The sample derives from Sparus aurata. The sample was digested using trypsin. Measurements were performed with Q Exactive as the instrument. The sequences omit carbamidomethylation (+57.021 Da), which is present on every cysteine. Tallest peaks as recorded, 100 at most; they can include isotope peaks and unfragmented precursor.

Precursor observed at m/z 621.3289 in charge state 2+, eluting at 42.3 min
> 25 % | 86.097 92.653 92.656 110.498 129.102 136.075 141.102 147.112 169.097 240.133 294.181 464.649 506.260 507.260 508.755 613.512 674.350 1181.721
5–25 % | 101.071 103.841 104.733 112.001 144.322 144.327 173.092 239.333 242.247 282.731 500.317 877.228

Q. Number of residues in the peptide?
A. 12 residues.

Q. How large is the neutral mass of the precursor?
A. 1240.643 Da, where the mass equals 2 times (m/z − 1.00728).

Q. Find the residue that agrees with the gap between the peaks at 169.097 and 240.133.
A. The match is alanine (A): gap 71.036, residue mass 71.037.

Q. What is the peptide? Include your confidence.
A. APAVTQPAPDFK (99%)

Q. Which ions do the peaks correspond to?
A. {"101.071": "Q immonium", "129.102": "y1-H2O", "141.102": "a2", "147.112": "y1", "169.097": "b2", "240.133": "b3", "294.181": "y2", "506.260": "y4", "507.260": "y4 isotope", "674.350": "y6"}

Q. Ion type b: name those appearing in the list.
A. b2 and b3.

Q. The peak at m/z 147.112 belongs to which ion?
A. Identity of m/z 147.112: y1 - the last residue (K), charge 1+.

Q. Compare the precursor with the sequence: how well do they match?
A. Error in ppm: -1.6 (calculated m/z 621.3299).